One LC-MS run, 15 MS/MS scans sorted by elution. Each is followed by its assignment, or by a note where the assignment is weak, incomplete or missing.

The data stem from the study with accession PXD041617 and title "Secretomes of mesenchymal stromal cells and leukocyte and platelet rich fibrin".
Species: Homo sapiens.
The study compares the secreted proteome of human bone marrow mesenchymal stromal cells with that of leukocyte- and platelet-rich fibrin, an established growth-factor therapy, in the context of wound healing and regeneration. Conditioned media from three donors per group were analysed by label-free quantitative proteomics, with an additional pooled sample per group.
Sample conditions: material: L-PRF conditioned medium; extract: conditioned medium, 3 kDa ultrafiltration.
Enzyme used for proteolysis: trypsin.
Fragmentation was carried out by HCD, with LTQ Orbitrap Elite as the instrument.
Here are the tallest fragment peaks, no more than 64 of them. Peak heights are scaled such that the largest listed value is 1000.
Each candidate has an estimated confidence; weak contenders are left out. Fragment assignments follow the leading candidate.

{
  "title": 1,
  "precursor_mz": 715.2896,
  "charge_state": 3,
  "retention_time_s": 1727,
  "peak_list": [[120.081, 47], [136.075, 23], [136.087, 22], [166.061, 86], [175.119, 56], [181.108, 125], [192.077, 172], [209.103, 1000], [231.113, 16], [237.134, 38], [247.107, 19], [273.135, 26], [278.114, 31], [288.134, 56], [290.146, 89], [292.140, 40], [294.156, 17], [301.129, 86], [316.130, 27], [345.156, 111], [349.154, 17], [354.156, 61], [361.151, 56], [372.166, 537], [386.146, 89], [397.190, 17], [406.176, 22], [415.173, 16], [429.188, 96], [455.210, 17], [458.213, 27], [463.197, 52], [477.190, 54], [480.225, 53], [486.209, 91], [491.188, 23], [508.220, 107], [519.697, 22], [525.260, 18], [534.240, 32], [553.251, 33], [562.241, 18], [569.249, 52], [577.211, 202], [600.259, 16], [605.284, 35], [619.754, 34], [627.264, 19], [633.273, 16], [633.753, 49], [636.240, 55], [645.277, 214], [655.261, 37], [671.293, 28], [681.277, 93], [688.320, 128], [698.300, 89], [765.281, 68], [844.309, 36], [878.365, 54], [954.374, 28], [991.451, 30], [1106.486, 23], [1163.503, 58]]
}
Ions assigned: 175.119 y1; 290.146 y2; 294.156 b2; 491.188 b7 2+; 519.697 b8 2+; 577.211 b9 2+; 633.753 b10 2+; 636.240 y5; 765.281 y6; 844.309 b6; 878.365 y7; 991.451 y8; 1106.486 y9; 1163.503 y10
Suggested sequence: (cam)-VHTEC(cam)C(cam)HGDLLEC(cam)ADDR
Estimated confidence: 35%
Not ruled out: VHTEC(cam)C(cam)H(cam)GDLLEC(cam)ADDR (confidence 15%); VHTE(cam)C(cam)C(cam)HGDLLEC(cam)ADDR (confidence 15%); VH(cam)TEC(cam)C(cam)HGDLLEC(cam)ADDR (confidence 10%)
Too few site-determining ions to place the modification firmly.
Observed mass: 2142.847 Da

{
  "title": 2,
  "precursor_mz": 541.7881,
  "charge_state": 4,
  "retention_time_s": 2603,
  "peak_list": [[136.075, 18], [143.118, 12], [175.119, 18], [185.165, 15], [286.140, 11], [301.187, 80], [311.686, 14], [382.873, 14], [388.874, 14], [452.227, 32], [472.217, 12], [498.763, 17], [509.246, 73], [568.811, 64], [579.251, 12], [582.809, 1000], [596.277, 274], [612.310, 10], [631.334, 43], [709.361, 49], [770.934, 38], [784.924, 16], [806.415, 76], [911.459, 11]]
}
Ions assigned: 136.075 Y immonium; 175.119 y1; 388.874 b10 3+; 452.227 y4; 472.217 b3; 498.763 b8 2+; 509.246 y5; 579.251 y6-NH3; 582.809 b10 2+; 596.277 y6; 631.334 b11 2+; 709.361 y7; 784.924 b14 2+; 806.415 y8
Suggested sequence: (cam)-REEAPSLRPAPPPISGGGYR
Estimated confidence: 45%
Not ruled out: RE(cam)EAPSLRPAPPPISGGGYR (confidence 15%); REE(cam)APSLRPAPPPISGGGYR (confidence 10%)
Too few site-determining ions to place the modification firmly.
Observed mass: 2163.123 Da

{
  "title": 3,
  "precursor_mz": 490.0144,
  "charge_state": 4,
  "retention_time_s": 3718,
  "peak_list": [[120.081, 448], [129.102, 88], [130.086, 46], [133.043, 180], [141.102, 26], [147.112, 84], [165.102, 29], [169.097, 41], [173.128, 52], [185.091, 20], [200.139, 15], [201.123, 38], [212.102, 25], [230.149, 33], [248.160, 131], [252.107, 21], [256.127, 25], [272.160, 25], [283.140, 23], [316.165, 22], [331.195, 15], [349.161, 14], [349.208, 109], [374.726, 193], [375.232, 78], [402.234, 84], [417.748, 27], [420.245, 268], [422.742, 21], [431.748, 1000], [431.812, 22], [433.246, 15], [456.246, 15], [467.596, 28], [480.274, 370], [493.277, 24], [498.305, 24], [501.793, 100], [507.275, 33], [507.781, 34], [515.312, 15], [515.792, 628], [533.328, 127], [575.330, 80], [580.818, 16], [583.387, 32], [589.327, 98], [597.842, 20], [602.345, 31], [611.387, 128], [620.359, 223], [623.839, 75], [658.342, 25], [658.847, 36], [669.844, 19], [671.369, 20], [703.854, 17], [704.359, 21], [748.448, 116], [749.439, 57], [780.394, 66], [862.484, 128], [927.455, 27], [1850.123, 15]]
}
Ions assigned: 120.081 b2-NH3 2+; 129.102 y1-H2O; 130.086 y1-NH3; 133.043 C(cam) immonium; 141.102 int PA-CO; 147.112 y1; 169.097 int PA; 173.128 int SL-CO; 201.123 int SL; 212.102 int NP; 230.149 y2-H2O; 248.160 y2; 252.107 int HN; 272.160 int SLA; 283.140 int NPA; 316.165 int PAF; 331.195 y3-H2O; 349.161 int HNP; 349.208 y3; 374.726 b6 2+; 402.234 y4-H2O; 420.245 y4; 422.742 b7-H2O 2+; 431.748 b7 2+; 480.274 b8 2+; 493.277 int ELLH; 498.305 b4; 507.275 b9-NH3 2+; 507.781 b9-NH3 2+ iso1; 515.792 b9 2+; 533.328 y5; 580.818 b10-NH3 2+; 589.327 b10 2+; 602.345 y6-H2O; 611.387 b5; 620.359 y6; 703.854 b12-H2O 2+; 704.359 b12-H2O 2+ iso1; 748.448 b6; 780.394 y7; 862.484 b7; 927.455 y8
Suggested sequence: RVELLHNPAFC(cam)SLATTK
Estimated confidence: 99%
Explained intensity: 87%; Observed mass: 1956.028 Da

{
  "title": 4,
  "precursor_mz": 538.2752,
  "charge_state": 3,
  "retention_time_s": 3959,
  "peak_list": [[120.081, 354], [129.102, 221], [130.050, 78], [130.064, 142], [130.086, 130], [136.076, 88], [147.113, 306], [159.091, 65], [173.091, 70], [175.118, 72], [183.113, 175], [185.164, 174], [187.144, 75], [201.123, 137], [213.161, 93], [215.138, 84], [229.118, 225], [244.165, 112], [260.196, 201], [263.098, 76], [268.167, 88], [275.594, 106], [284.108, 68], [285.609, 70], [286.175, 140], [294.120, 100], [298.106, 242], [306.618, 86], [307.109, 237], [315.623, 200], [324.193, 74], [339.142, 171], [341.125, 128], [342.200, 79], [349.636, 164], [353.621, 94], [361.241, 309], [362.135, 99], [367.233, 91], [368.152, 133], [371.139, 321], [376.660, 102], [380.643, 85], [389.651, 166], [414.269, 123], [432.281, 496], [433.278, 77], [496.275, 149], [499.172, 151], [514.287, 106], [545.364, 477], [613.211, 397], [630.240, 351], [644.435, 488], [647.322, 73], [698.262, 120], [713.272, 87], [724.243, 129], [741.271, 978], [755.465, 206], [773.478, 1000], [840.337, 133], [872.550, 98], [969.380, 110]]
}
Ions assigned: 129.102 y1-H2O; 130.086 y1-NH3; 147.113 y1; 173.091 int AT; 185.164 int VI-CO; 187.144 int TL-CO; 201.123 int VE-CO; 213.161 int VI; 215.138 int TL; 229.118 int VE; 260.196 y2; 268.167 int IAT-H2O; 286.175 int IAT; 298.106 b5-H2O 2+; 307.109 b5 2+; 324.193 int EVI-H2O; 339.142 b3; 342.200 int EVI; 361.241 y3; 362.135 b6-H2O 2+; 371.139 b6 2+; 414.269 y4-H2O; 432.281 y4; 499.172 b4; 545.364 y5; 613.211 b5; 644.435 y6; 713.272 a6; 724.243 b6-NH3; 741.271 b6; 755.465 y7-H2O; 773.478 y7; 840.337 b7; 872.550 y8; 969.380 b8
Suggested sequence: (carb)-GTHC(cam)NQVEVIATLK
Estimated confidence: 85%
Explained intensity: 70%; Observed mass: 1611.804 Da

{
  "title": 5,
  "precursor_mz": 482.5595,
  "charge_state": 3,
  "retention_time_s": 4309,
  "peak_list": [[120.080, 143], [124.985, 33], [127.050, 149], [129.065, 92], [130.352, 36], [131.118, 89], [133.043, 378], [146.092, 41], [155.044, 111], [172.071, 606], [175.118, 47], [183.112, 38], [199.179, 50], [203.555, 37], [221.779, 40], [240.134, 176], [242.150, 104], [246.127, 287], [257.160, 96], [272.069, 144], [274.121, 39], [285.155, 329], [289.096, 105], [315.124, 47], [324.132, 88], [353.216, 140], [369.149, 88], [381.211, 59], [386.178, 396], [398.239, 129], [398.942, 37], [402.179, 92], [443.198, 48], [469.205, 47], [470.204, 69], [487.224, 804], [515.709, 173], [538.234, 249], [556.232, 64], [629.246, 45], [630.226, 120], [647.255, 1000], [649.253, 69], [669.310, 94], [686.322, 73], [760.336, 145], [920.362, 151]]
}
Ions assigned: none made
Suggested sequence: none found
Observed mass: 1444.657 Da

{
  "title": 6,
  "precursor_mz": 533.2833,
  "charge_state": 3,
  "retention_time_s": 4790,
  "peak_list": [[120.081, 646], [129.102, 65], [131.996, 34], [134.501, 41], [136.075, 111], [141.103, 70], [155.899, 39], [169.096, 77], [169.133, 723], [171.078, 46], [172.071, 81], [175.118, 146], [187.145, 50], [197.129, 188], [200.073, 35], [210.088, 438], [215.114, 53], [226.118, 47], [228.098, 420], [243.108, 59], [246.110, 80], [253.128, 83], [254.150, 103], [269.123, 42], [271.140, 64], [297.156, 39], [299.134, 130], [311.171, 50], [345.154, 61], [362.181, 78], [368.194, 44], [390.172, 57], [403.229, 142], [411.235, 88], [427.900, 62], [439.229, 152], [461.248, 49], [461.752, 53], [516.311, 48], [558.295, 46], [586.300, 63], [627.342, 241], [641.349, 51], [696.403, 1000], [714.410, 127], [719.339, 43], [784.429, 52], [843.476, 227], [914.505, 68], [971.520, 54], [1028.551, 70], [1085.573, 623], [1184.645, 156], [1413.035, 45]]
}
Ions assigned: 120.081 F immonium; 141.103 int AP-CO; 169.096 int AP; 169.133 int PV-CO; 172.071 int GGG; 175.118 y1; 197.129 int PV; 228.098 b3-H2O; 243.108 int GGGA; 246.110 b3; 254.150 int PVG; 271.140 int VGGG; 299.134 b4-H2O; 311.171 int PVGG; 368.194 int PVGGG; 403.229 y3; 439.229 int PVGGGA; 516.311 y4; 641.349 y13 2+; 696.403 y6; 843.476 y7; 914.505 y8; 971.520 y9; 1028.551 y10; 1085.573 y11; 1184.645 y12
Suggested sequence: GSTAPVGGGAFPT(-h2o)IVER
Estimated confidence: 85%
Explained intensity: 71%; Observed mass: 1596.828 Da

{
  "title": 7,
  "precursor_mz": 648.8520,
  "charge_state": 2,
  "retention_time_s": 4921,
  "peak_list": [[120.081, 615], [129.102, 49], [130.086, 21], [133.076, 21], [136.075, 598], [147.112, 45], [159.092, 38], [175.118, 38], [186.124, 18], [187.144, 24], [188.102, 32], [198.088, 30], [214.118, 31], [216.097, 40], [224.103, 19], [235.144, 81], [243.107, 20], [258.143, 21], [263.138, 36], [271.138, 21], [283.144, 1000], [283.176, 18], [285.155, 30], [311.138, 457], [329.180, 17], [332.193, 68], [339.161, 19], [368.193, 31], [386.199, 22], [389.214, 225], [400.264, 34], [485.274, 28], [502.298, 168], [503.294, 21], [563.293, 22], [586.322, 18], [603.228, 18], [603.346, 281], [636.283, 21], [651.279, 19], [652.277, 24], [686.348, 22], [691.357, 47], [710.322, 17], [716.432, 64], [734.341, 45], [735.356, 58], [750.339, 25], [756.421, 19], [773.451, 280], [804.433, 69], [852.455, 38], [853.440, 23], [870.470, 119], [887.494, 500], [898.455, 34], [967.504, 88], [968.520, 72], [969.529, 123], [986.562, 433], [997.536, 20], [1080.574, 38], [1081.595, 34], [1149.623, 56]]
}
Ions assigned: 120.081 F immonium; 129.102 y1-H2O; 130.086 y1-NH3; 136.075 Y immonium; 147.112 y1; 186.124 int VN-CO; 214.118 int VN; 235.144 int YV-CO; 243.107 int GGQ; 258.143 y2-NH3; 263.138 int YV; 271.138 int VNG; 283.144 a2; 285.155 int NGL; 311.138 b2; 329.180 int TLGG; 332.193 y3; 389.214 y4; 485.274 y5-NH3; 502.298 y5; 586.322 y6-NH3; 603.346 y6; 716.432 y7; 756.421 y8-NH3; 773.451 y8; 870.470 y9-NH3; 887.494 y9; 969.529 y10-NH3; 986.562 y10; 1149.623 y11
Suggested sequence: FYVNGLTLGGQK
Estimated confidence: 99%
Explained intensity: 83%; Observed mass: 1295.689 Da

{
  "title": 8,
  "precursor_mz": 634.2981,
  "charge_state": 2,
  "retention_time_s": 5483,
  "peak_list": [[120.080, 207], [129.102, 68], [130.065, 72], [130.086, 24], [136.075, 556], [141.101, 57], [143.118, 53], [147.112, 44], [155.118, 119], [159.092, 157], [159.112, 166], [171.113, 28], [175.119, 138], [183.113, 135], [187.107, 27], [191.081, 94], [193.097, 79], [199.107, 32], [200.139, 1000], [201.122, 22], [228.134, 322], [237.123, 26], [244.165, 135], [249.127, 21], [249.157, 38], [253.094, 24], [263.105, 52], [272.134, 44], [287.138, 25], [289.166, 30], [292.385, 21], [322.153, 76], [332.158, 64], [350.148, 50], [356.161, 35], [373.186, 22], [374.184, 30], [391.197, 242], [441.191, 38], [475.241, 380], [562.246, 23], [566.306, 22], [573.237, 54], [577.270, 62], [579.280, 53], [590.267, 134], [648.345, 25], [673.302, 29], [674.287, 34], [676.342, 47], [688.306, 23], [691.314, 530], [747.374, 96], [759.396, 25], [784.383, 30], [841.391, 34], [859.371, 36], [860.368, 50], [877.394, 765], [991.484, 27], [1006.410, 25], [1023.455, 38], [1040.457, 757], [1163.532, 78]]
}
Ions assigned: 136.075 Y immonium; 159.092 W immonium; 175.119 y1; 200.139 a2; 228.134 b2; 272.134 y2-NH3; 322.153 int YW-CO; 350.148 int YW; 373.186 b3-H2O; 391.197 b3; 475.241 y3; 573.237 y4-NH3; 577.270 b4; 590.267 y4; 673.302 y5-H2O; 674.287 y5-NH3; 691.314 y5; 860.368 y6-NH3; 877.394 y6; 1040.457 y7
Suggested sequence: NLYWTDWNR
Estimated confidence: 99%
Explained intensity: 70%; Observed mass: 1266.582 Da

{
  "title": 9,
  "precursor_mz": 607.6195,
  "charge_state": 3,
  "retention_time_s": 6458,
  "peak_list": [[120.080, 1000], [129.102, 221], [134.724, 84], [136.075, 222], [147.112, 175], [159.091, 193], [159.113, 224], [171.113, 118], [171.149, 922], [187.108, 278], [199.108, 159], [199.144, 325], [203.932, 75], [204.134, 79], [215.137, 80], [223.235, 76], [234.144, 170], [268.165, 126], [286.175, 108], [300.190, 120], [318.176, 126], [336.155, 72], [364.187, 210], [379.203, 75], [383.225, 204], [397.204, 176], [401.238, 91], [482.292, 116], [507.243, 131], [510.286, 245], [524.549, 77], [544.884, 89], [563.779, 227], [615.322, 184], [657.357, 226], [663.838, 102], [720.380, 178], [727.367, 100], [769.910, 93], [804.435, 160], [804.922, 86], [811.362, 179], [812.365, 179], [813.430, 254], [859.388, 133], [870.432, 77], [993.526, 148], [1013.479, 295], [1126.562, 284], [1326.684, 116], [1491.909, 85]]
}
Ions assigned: 120.080 F immonium; 129.102 y1-H2O; 136.075 Y immonium; 147.112 y1; 171.113 a2; 199.108 b2; 234.144 y2; 268.165 a3; 364.187 int LYS; 379.203 y3-H2O; 397.204 y3; 510.286 y4; 657.357 y5; 804.435 y6
Suggested sequence: TPPM(ox)LDSDGSFFLYSK
Estimated confidence: 80%
Not ruled out: TPP(ox)MLDSDGSFFLYSK (confidence 5%)
Too few site-determining ions to place the modification firmly.
Observed mass: 1819.837 Da

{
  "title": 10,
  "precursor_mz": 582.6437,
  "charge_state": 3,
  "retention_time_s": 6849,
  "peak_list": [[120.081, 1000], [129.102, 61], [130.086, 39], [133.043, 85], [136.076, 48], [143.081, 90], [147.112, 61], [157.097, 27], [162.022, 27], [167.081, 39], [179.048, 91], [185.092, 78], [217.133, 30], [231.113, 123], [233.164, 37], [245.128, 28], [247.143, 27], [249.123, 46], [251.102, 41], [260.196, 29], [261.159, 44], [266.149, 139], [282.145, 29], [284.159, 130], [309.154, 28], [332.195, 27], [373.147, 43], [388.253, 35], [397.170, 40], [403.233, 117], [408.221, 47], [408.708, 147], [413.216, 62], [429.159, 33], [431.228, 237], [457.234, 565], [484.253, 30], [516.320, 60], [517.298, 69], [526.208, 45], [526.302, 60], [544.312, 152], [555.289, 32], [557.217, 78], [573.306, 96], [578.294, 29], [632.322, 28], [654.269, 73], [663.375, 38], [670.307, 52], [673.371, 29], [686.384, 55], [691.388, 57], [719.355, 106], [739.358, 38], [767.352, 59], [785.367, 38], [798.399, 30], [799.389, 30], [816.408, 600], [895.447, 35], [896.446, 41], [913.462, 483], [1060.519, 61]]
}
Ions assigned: 120.081 F immonium; 129.102 y1-H2O; 130.086 y1-NH3; 143.081 b2; 147.112 y1; 157.097 int PS-CO; 167.081 int PS-H2O; 185.092 int PS; 217.133 int FP-CO; 233.164 int FI-CO; 245.128 int FP; 247.143 int VF; 260.196 y2; 261.159 int FI; 266.149 int PSV-H2O; 282.145 int PPS; 284.159 int PSV; 309.154 b4-H2O; 388.253 y3; 397.170 int PPSD; 408.221 b5-H2O; 408.708 y7 2+; 429.159 int PSDE; 431.228 int PSVF; 457.234 y8 2+; 517.298 y4; 544.312 int PSVFI; 555.289 b6-H2O; 557.217 int PSDEQ; 573.306 b6; 632.322 y5; 654.269 int PPSDEQ; 670.307 int PSDEQL; 686.384 b7; 719.355 y6; 798.399 y7-H2O; 799.389 y7-NH3; 816.408 y7; 895.447 y8-H2O; 913.462 y8; 1060.519 y9
Suggested sequence: AAPSVFIFPPSDEQLK
Estimated confidence: 99%
Explained intensity: 80%; Observed mass: 1744.909 Da

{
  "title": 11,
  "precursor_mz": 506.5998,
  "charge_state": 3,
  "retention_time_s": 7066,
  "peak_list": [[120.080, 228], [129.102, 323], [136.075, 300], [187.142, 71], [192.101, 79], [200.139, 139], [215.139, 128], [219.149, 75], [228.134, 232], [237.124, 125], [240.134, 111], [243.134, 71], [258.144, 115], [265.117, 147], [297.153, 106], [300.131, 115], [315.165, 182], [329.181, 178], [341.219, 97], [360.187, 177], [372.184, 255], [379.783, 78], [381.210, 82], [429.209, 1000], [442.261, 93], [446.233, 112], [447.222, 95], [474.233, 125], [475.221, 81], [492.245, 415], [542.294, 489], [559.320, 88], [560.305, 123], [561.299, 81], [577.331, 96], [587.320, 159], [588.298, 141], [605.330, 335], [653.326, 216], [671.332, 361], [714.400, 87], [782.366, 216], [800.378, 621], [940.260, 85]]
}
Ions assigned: none made
Suggested sequence: unidentified
Observed mass: 1516.778 Da

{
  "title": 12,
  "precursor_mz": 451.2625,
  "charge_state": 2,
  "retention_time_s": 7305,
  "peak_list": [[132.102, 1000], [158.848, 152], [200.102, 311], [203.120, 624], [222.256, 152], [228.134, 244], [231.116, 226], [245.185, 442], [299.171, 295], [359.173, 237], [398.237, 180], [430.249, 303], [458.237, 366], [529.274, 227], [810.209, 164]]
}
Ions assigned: 132.102 y1; 200.102 int AQ; 203.120 a2; 228.134 int GGI; 231.116 b2; 245.185 y2; 299.171 int GGIA; 430.249 a5; 458.237 b5; 529.274 b6
Suggested sequence: MVGGIAQII
Estimated confidence: 99%
Explained intensity: 82%; Observed mass: 900.510 Da

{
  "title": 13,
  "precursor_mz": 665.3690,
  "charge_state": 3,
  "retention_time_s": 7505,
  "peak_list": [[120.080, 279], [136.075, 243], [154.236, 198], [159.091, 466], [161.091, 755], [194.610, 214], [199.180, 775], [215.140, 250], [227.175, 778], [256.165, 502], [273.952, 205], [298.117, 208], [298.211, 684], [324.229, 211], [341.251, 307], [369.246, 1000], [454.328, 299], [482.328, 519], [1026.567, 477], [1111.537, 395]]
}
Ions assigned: 161.091 y2; 199.180 a2; 227.175 b2; 256.165 int LAA; 298.211 b3; 324.229 int PLL; 341.251 a4; 369.246 b4; 482.328 b5; 1026.567 y11
Suggested sequence: LLAALLEDEGGSGRPLLQAA
Estimated confidence: 90%
Explained intensity: 69%; Observed mass: 1993.085 Da

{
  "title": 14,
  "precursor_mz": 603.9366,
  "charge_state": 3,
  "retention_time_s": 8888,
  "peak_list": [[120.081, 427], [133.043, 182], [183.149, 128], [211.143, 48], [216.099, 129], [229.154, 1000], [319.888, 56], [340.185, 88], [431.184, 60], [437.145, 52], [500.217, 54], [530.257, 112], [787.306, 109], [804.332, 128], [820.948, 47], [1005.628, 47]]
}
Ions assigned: 120.081 F immonium; 133.043 C(cam) immonium; 211.143 y2-H2O; 216.099 b2; 229.154 y2; 340.185 int PIE; 431.184 b4; 500.217 int C(cam)PIE; 530.257 b5; 787.306 b7-NH3; 804.332 b7
Suggested sequence: TNTNVNC(cam)PIEC(cam)FMPL
Estimated confidence: 90%
Explained intensity: 88%; Observed mass: 1808.788 Da

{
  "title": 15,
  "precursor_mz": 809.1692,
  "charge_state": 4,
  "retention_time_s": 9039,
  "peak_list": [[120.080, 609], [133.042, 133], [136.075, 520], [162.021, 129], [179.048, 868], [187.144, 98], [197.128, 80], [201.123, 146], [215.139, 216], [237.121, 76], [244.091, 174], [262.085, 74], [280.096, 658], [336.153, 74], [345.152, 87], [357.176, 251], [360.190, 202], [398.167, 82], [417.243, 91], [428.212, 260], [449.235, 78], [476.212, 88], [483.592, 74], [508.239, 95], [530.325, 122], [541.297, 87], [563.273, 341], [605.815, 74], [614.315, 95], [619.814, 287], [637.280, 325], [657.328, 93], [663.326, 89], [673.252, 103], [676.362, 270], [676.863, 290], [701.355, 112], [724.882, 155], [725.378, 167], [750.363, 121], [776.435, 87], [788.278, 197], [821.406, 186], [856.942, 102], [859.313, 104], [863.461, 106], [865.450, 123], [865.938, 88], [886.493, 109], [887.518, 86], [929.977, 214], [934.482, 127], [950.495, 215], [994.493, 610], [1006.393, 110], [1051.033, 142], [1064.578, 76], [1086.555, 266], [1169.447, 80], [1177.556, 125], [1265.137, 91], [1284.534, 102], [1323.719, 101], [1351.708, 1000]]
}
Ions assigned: 120.080 F immonium; 133.042 C(cam) immonium; 179.048 y1; 187.144 int TL-CO; 197.128 int TL-H2O; 201.123 int VT; 215.139 int TL; 244.091 int NE; 262.085 y2-H2O; 280.096 y2; 357.176 int LNE; 428.212 int ALNE; 476.212 y4-H2O; 483.592 b13 3+; 508.239 int PPPSE; 563.273 b10 2+; 619.814 b11 2+; 637.280 int PPPSEE; 663.326 b6; 676.362 b12 2+; 676.863 b12 2+ iso1; 724.882 b13 2+; 725.378 b13 2+ iso1; 856.942 b16-NH3 2+; 865.450 b16 2+; 929.977 b17 2+; 994.493 b18 2+; 1051.033 b19 2+; 1086.555 b20 2+; 1323.719 a12; 1351.708 b12
Suggested sequence: SGNTFRPEVHLLPPPSEELALNELVTLTC(cam)
Estimated confidence: 90%
Explained intensity: 67%; Observed mass: 3232.648 Da